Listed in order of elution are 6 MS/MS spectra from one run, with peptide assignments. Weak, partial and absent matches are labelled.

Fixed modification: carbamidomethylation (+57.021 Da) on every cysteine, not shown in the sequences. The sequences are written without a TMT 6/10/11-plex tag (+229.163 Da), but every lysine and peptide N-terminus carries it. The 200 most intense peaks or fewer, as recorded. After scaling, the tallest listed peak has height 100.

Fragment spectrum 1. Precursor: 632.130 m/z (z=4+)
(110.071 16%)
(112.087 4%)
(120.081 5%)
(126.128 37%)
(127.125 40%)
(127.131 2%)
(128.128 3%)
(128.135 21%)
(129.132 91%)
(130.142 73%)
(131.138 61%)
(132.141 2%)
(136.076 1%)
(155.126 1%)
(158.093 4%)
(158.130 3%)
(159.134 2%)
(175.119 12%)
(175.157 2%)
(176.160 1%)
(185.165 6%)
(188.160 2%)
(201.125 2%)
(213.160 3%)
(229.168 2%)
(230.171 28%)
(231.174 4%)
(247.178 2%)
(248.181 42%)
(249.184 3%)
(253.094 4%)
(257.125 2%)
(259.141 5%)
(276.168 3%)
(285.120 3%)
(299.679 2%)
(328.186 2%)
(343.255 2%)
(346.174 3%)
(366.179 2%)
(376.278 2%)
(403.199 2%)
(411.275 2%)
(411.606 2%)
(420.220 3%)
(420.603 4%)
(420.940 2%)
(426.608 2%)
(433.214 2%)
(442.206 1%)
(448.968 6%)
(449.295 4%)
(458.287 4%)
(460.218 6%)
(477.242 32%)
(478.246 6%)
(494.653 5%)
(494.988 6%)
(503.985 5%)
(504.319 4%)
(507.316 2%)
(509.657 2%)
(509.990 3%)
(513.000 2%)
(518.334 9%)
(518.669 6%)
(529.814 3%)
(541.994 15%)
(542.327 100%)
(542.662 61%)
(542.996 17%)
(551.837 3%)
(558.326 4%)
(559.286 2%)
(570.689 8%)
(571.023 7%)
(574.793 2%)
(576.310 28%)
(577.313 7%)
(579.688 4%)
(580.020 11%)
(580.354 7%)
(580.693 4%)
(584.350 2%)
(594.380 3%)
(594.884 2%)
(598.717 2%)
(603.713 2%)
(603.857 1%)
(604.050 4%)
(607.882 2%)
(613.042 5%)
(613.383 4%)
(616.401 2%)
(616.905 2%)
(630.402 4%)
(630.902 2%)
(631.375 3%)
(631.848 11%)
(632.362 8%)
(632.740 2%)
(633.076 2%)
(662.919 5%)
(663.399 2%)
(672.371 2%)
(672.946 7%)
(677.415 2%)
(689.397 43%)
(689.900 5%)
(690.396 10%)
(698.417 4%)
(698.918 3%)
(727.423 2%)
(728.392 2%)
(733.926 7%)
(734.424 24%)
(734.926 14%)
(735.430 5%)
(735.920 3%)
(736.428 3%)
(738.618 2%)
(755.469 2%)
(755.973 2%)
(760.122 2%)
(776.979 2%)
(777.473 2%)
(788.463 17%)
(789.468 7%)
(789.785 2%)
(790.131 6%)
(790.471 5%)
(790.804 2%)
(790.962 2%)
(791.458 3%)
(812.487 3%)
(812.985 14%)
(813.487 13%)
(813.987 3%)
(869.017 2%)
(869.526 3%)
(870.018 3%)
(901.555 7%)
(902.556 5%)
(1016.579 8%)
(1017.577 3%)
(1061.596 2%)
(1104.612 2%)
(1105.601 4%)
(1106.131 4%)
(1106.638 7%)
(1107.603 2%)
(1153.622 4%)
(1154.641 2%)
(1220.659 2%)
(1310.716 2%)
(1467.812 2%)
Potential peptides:
#1 M[Oxidation]D[Dehydrated]KAKIHDIVLVGGSTR	85%
#2 other	15%
Molecular formula: C103[13C]12H196N27[15N]3O30S; Explained intensity: 72%; Order taken from the database: M1-A4, G14-S15
Peak assignments:
542.33  b8^3
129.13  reporter ion
130.14  reporter ion
542.66  b8^3 isotope
131.14  reporter ion
689.40  y7
127.13  reporter ion
126.13  reporter ion
477.24  y5
576.31  y6
230.17  whole tag
128.14  reporter ion
543.00  b8^3 2nd isotope
788.46  y8
110.07  H immonium
541.99  y13^3
812.99  b8^2
813.49  b8^2 isotope
175.12  y1
580.02  b9^3
690.40  y7 isotope
1016.58  y10
901.56  y9
580.35  b9^3 isotope
789.47  y8 isotope
577.31  y6 isotope
478.25  y5 isotope
460.22  y5-17
185.17  int. IV-28
259.14  y2-17
790.47  y8 2nd isotope
503.99  b7^3
613.04  b10^3
902.56  y9 isotope
1153.62  y11
458.29  b6^3
253.09  int. HD
580.69  b9^3 2nd isotope
630.40  b5^2
112.09  R-17 immonium
504.32  b7^3 isotope
231.17  whole tag isotope
158.09  y1-17
420.60  b5^3
420.22  y4
869.53  b9^2
812.49  y13^2
813.99  b8^2 2nd isotope
1017.58  y10 isotope
346.17  y3-17
128.13  reporter ion
276.17  y2
213.16  int. IV
672.37  y7-17
559.29  y6-17
132.14  reporter ion isotope
755.47  b7^2
328.19  int. DIV
420.94  b5^3 isotope
630.90  b5^2 isotope
127.13  reporter ion
755.97  b7^2 isotope
403.20  y4-17
366.18  int. IHD

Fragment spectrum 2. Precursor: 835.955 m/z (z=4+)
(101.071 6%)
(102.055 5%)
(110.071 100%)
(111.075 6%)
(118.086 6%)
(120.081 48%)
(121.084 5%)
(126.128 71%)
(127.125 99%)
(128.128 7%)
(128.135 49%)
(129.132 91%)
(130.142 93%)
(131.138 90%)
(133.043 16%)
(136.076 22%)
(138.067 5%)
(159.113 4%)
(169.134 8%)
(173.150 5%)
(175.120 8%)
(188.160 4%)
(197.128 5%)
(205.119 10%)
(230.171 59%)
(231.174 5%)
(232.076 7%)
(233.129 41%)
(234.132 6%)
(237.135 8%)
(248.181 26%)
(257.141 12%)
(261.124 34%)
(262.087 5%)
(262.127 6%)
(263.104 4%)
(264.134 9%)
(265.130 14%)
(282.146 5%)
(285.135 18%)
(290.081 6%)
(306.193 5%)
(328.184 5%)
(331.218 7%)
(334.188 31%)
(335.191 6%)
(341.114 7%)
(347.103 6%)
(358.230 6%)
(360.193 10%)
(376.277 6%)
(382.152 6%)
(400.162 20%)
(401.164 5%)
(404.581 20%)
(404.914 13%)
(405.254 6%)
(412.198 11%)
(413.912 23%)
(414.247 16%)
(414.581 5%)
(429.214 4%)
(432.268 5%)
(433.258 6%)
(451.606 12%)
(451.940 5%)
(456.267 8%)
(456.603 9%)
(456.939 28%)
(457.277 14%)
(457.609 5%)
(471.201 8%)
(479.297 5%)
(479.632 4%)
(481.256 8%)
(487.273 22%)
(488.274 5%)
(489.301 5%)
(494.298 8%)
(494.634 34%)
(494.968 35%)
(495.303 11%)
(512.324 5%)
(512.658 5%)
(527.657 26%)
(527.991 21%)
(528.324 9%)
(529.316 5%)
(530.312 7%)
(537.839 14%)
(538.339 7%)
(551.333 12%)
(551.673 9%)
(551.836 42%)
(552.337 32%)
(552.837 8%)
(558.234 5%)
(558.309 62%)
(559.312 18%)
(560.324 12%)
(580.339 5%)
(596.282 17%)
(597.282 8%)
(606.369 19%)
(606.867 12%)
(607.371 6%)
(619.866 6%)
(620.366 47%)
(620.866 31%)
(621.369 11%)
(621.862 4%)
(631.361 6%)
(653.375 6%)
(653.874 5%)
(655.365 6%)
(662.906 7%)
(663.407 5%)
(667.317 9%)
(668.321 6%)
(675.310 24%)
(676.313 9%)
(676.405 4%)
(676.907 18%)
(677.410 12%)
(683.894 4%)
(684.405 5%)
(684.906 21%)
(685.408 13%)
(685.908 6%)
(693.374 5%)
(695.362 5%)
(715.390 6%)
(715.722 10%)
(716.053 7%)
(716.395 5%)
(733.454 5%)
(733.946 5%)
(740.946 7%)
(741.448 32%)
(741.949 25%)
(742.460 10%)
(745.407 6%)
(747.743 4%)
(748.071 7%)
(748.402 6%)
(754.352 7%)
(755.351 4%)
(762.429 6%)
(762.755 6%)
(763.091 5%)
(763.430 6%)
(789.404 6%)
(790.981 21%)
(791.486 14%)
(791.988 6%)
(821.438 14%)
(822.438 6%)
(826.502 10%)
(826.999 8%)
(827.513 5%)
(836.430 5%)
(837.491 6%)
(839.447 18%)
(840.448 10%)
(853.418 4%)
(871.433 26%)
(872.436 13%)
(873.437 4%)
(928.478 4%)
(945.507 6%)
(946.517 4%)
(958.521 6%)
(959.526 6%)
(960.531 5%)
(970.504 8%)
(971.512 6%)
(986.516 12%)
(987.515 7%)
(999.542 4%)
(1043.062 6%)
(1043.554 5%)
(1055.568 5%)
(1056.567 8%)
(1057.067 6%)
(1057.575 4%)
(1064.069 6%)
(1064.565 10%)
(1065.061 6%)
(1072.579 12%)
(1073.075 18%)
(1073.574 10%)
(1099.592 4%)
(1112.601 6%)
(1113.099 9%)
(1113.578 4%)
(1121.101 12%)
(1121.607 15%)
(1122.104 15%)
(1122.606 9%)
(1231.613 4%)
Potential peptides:
#1 QEAPPSFLPPEASQLKTDRPQFQNR via the M+1 peak	90%
Molecular formula: C143[13C]8H237N39[15N]2O44; Explained intensity: 38%; Protein: Heterogeneous nuclear ribonucleoprotein U-like protein 1 (Hnrnpul1, Q8VDM6); Order taken from the database: P5-S6, P10-D18, P20-N24
Peak assignments:
127.13  reporter ion
130.14  reporter ion
129.13  reporter ion
131.14  reporter ion
126.13  reporter ion
558.31  b3
230.17  whole tag
128.14  reporter ion
120.08  F immonium
487.27  b2
839.45  b6
1073.08  y16^2 isotope
559.31  b3 isotope
1121.61  y17^2 isotope
1122.10  y17^2 2nd isotope
821.44  b6-18
1121.10  y17^2
986.52  b7
1072.58  y16^2
1064.57  y16-17^2 isotope
1073.57  y16^2 2nd isotope
840.45  b6 isotope
715.72  y16^3 isotope
1122.61  y17^2 3rd isotope
1113.10  y17-17^2 isotope
175.12  y1
128.13  reporter ion
987.52  b7 isotope
530.31  a3
716.05  y16^3 2nd isotope
748.07  y17^3 isotope
748.40  y17^3 2nd isotope
958.52  a7
959.53  a7 isotope
655.37  b4
945.51  y7
1112.60  y17-17^2
789.40  y6
822.44  b6-18 isotope
1064.07  y16-17^2
715.39  y16^3
101.07  Q immonium
1065.06  y16-17^2 2nd isotope
358.23  b1
102.06  E immonium
488.27  b2 isotope
960.53  a7 2nd isotope
231.17  whole tag isotope
121.08  F immonium isotope
928.48  y7-17
747.74  y17^3
946.52  y7 isotope
1099.59  b8

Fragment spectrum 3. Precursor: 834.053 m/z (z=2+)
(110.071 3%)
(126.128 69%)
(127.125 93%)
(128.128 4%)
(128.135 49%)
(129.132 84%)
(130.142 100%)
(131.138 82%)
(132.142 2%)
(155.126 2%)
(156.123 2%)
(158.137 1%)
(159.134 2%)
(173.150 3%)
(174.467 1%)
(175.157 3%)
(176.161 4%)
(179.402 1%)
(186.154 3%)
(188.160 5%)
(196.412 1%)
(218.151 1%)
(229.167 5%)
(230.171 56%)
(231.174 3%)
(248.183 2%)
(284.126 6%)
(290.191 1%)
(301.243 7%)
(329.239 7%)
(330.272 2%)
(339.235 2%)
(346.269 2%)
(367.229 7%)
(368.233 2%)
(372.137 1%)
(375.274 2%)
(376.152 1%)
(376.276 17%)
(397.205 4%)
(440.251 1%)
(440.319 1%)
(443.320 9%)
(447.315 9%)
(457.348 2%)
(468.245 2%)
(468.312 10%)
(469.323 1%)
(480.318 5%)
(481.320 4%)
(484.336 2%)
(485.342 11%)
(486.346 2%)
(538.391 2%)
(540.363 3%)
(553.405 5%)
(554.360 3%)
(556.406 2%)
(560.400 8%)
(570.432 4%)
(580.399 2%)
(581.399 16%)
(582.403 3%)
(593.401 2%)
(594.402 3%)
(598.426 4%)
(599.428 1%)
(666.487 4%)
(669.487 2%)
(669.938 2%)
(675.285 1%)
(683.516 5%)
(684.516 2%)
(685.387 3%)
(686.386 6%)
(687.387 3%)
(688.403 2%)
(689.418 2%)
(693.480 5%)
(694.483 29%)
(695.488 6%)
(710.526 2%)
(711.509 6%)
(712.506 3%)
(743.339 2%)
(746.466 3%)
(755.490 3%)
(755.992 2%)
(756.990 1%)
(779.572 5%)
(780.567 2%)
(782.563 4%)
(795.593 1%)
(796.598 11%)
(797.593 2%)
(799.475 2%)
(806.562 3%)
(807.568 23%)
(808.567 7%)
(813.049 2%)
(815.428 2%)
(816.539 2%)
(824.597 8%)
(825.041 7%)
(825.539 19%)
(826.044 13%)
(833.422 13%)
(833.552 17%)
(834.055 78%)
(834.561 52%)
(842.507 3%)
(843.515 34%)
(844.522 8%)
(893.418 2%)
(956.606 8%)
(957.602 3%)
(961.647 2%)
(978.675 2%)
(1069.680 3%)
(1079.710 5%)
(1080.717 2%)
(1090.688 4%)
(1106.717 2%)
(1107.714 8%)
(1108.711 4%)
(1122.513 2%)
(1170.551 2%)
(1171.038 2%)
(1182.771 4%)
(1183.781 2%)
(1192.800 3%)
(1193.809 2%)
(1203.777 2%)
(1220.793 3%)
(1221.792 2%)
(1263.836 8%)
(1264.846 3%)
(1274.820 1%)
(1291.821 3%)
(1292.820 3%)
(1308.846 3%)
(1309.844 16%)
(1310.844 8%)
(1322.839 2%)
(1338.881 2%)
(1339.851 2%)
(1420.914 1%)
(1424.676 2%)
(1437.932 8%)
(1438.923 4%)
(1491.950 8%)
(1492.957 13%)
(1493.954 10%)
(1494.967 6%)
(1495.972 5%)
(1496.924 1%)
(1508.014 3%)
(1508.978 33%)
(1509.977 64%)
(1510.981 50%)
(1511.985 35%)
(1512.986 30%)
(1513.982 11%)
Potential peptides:
#1 VRLLLPGELAK	99%
Molecular formula: C72[13C]8H141N17[15N]2O18; Explained intensity: 66%; Order taken from the database: none
Peak assignments:
130.14  reporter ion
127.13  reporter ion
129.13  reporter ion
131.14  reporter ion
834.06  precursor^2
126.13  reporter ion
230.17  whole tag
834.56  precursor^2 isotope
128.14  reporter ion
843.52  y6
694.48  b4-17
807.57  b5-17
825.54  precursor-17^2
376.28  y1
581.40  b3-17
826.04  precursor-17^2 isotope
485.34  b2
796.60  a5
468.31  b2-17
447.32  y2
824.60  b5
1263.84  a10
560.40  y3
1107.71  b8
956.61  y7
844.52  y6 isotope
329.24  b1
825.04  precursor-18^2
808.57  b5-17 isotope
301.24  a1
284.13  int. PGE
695.49  b4-17 isotope
711.51  b4
683.52  a4
570.43  a3
128.13  reporter ion
1108.71  b8 isotope
1090.69  b8-17
598.43  b3
1182.77  y9
1291.82  b10
1292.82  b10 isotope
1264.85  a10 isotope
746.47  y5
554.36  b8^2
957.60  y7 isotope
1220.79  b9
231.17  whole tag isotope
1069.68  y8
712.51  b4 isotope
582.40  b3-17 isotope
1192.80  a9
684.52  a4 isotope
1203.78  b9-17
1193.81  a9 isotope
669.94  y10^2
978.68  b7
1183.78  y9 isotope
961.65  b7-17
468.25  int. PGELA
486.35  b2 isotope
457.35  a2
132.14  reporter ion isotope
1221.79  b9 isotope
1338.88  y10
1274.82  b10-17
599.43  b3 isotope

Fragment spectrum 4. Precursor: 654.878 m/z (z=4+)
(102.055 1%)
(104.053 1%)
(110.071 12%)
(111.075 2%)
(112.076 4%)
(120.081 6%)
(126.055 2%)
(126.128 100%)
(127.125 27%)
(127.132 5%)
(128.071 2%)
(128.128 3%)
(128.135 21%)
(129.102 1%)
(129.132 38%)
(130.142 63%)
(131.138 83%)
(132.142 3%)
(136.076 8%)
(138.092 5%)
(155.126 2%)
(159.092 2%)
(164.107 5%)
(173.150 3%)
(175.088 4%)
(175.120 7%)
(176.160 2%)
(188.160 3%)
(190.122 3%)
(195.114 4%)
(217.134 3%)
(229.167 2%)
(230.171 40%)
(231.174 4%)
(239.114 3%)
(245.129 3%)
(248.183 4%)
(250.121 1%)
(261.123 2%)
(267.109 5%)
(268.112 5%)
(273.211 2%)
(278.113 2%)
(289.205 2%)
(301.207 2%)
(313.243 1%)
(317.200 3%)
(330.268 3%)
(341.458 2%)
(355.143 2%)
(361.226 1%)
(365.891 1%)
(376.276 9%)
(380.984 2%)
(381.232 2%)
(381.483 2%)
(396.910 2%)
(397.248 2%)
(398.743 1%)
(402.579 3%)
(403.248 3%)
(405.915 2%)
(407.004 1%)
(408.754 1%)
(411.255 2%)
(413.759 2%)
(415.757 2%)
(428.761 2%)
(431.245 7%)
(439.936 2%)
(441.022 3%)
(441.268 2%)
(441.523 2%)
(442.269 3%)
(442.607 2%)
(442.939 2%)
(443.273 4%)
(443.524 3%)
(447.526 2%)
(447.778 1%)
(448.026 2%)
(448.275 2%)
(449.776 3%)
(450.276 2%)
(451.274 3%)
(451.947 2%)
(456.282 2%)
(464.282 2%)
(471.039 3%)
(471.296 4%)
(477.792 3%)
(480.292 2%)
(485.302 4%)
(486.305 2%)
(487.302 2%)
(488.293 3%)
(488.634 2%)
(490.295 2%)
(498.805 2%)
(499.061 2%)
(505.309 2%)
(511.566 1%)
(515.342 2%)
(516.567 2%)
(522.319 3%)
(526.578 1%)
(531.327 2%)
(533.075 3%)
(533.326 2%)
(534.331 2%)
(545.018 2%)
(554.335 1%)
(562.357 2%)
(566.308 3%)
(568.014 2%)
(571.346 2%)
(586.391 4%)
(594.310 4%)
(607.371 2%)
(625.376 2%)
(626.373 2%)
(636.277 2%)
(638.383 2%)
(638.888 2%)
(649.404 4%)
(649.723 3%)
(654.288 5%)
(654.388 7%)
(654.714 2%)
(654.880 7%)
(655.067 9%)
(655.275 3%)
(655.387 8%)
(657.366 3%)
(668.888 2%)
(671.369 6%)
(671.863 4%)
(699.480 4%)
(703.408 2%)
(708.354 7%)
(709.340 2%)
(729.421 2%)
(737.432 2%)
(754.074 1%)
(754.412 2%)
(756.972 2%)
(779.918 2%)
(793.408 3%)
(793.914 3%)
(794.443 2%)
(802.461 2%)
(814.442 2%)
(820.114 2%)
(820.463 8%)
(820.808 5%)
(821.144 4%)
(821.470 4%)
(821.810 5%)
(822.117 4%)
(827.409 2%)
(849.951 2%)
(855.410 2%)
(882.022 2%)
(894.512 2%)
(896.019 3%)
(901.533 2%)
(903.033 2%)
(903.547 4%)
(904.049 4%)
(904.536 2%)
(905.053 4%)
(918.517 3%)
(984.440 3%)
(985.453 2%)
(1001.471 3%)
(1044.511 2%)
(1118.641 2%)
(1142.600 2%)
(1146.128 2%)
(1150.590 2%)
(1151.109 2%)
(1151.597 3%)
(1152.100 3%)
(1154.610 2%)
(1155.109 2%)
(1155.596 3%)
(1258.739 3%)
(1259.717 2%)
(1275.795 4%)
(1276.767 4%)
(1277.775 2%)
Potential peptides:
#1 SNYNFEKPFLW[Oxidation]LARK	50%
#2 other	50%
Peak assignments:
126.13  reporter ion
131.14  reporter ion
130.14  reporter ion
230.17  whole tag
129.13  reporter ion
127.13  reporter ion
128.14  reporter ion
376.28  y1
136.08  Y immonium
708.35  b4
654.88  precursor^4
431.25  b2
671.37  b7^2
120.08  F immonium
127.13  reporter ion
699.48  y4-17
594.31  b3
231.17  whole tag isotope
586.39  y3-17
1275.80  y8
317.20  b1
451.27  y5-17^2
128.13  reporter ion
132.14  reporter ion isotope
1258.74  y8-17
403.25  a2
566.31  a3
901.53  y5-17
638.38  y8^2
159.09  W immonium
638.89  y8^2 isotope
855.41  b5
515.34  y2-17
729.42  y13^3
849.95  b10^2
289.21  a1
545.02  y9^3
102.06  E immonium

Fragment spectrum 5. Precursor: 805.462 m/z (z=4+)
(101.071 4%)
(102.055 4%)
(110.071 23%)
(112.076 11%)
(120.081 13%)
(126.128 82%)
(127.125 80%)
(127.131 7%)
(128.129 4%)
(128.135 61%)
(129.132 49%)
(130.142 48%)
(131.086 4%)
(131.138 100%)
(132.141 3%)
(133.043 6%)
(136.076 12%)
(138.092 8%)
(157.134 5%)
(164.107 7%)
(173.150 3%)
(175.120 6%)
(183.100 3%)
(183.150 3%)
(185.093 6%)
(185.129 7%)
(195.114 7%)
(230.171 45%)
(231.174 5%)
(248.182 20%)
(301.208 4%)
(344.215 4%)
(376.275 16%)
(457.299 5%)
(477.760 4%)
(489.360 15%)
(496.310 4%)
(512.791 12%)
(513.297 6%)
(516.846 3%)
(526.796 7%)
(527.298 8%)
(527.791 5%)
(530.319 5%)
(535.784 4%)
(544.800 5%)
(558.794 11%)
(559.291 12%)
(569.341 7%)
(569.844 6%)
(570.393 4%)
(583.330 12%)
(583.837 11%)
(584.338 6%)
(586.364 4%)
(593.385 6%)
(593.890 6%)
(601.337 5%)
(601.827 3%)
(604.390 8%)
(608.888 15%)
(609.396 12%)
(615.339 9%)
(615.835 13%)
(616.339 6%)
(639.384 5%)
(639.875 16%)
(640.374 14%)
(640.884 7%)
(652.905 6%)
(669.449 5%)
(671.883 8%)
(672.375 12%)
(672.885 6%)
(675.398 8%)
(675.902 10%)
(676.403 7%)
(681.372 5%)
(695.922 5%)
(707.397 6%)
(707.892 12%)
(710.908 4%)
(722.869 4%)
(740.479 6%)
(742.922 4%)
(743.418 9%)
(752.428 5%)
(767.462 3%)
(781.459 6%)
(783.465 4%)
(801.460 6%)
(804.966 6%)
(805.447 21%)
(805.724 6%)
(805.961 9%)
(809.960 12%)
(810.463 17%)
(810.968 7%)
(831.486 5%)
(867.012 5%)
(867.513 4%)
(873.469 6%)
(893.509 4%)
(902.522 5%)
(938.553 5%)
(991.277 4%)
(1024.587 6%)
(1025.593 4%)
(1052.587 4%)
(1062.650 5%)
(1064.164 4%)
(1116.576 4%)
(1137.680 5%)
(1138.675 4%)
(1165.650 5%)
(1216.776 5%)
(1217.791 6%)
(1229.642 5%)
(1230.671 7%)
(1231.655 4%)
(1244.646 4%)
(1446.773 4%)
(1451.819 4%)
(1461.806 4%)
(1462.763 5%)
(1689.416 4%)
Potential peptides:
#1 M[Oxidation]RYVASYLLAALGGNSSPSAKDIK via the M+3 peak	85%
#2 M[Oxidation]RYVASYLLAALGGN[Deamidated]SSPSAKDIK via the M+2 peak	10%
The 1 Da shift has two readings: isotope or deamidation.
Molecular formula: C135[13C]12H242N33[15N]3O41S; Explained intensity: 54%; Order taken from the database: M1-Y7, G14-N15, P18-S19, A20-K21
Peak assignments (first sequence):
131.14  reporter ion
126.13  reporter ion
127.13  reporter ion
128.14  reporter ion
129.13  reporter ion
130.14  reporter ion
230.17  whole tag
810.46  y12^2 isotope
376.28  y1
489.36  y2
608.89  y7^2
707.89  b10^2 isotope
559.29  b7^2 isotope
136.08  Y immonium
809.96  y12^2
558.79  b7^2
615.34  b8^2
743.42  b11^2 isotope
671.88  b9^2
604.39  y3
810.97  y12^2 2nd isotope
127.13  reporter ion
707.40  b10^2
801.46  y12-17^2
781.46  y11^2
1216.78  y7
1229.64  b8
231.17  whole tag isotope
695.92  y9^2
893.51  y14-17^2
742.92  b11^2
128.13  reporter ion
1116.58  b7
516.85  y5^2
132.14  reporter ion isotope

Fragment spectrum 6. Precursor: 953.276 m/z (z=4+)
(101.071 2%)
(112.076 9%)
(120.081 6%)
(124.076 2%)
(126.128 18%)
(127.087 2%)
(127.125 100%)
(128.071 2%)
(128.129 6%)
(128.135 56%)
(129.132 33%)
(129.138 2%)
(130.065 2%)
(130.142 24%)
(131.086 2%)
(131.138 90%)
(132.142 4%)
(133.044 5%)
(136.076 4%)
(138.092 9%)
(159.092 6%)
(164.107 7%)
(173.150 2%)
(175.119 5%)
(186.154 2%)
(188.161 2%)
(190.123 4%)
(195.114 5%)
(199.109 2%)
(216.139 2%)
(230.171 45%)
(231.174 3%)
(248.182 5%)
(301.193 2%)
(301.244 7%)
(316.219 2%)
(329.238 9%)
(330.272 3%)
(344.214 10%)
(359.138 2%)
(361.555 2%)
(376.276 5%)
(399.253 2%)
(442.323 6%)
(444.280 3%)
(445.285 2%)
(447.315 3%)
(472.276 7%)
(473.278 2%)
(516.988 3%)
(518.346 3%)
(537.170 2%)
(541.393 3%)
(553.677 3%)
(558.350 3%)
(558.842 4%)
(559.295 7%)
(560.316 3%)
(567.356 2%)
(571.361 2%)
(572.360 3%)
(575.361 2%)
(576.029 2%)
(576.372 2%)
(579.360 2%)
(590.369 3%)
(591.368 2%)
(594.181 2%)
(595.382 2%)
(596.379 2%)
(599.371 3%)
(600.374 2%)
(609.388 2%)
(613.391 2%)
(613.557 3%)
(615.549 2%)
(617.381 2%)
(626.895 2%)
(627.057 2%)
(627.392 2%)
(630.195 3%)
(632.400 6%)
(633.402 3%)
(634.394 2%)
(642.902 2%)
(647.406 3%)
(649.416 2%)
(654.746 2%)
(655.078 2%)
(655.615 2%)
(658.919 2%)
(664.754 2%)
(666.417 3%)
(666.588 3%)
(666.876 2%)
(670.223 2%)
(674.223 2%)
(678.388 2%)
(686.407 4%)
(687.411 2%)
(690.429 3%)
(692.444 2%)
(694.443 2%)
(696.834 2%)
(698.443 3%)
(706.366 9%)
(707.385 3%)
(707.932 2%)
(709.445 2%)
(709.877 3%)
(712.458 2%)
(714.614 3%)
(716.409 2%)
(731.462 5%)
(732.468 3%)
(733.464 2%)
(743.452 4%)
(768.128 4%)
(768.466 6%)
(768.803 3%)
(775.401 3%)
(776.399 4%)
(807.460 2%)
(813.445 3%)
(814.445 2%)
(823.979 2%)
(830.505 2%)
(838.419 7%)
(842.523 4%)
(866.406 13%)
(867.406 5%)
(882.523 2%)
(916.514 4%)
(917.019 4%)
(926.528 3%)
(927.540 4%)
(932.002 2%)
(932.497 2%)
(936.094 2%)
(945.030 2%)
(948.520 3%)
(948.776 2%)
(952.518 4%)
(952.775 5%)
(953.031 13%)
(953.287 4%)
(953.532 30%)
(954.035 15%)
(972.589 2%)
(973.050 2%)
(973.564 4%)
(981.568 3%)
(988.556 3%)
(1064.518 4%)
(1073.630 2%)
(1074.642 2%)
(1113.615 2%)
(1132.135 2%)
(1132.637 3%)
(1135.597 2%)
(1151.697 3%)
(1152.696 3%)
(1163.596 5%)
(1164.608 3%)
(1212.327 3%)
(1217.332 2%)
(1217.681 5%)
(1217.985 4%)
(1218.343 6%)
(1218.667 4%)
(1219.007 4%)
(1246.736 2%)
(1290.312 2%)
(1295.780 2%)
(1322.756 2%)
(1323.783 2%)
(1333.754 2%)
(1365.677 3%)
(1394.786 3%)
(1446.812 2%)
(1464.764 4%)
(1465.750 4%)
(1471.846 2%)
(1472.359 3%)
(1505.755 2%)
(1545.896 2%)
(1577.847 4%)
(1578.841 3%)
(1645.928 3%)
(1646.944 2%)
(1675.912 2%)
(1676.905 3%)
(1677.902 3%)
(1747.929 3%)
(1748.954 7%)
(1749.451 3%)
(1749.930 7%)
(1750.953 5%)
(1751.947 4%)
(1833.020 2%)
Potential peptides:
#1 NQSFCPTVNLDKLWTLVSEQTRVNAAK via the M+3 peak	55%
#2 NQSFCPTVN[Deamidated]LDKLWTLVSEQTRVNAAK via the M+2 peak	40%
The 1 Da shift has two readings: isotope or deamidation.
Protein: Large ribosomal subunit protein uL15 (Rpl27a, P14115)
Peak assignments (first sequence):
127.13  reporter ion
131.14  reporter ion
128.14  reporter ion
230.17  whole tag
129.13  reporter ion
130.14  reporter ion
126.13  reporter ion
866.41  b5
344.21  b1
706.37  b4
559.30  b3
472.28  b2
128.13  reporter ion
768.47  y16^3 isotope
120.08  F immonium
159.09  W immonium
632.40  y4
867.41  b5 isotope
133.04  C(cam) immonium
376.28  y1
1163.60  b8
731.46  y5
132.14  reporter ion isotope
768.13  y16^3
916.51  y14^2
558.84  y8^2
917.02  y14^2 isotope
1064.52  b7
633.40  y4 isotope
768.80  y16^3 2nd isotope
444.28  y6^2
447.32  y2
518.35  y3
231.17  whole tag isotope
1164.61  b8 isotope
988.56  b13^2
732.47  y5 isotope
1645.93  y13
1151.70  y16^2
129.14  reporter ion
932.00  b12^2
973.05  y15^2
359.14  int. CPT
716.41  y11^2
1646.94  y13 isotope
932.50  b12^2 isotope
666.88  y10^2
1505.76  b11
316.22  a1
1322.76  y19^2
101.07  Q immonium
473.28  b2 isotope

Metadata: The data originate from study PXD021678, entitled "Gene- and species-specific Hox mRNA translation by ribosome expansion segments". The analysed material came from Mus musculus. Experimental condition: strain: C3H/10T1/2; material: cell lysate; extract: 4xS1m aptamer RNA pulldown, RNase A eluate. Proteins were digested with trypsin. Spectra were recorded on LTQ Orbitrap Elite using HCD fragmentation.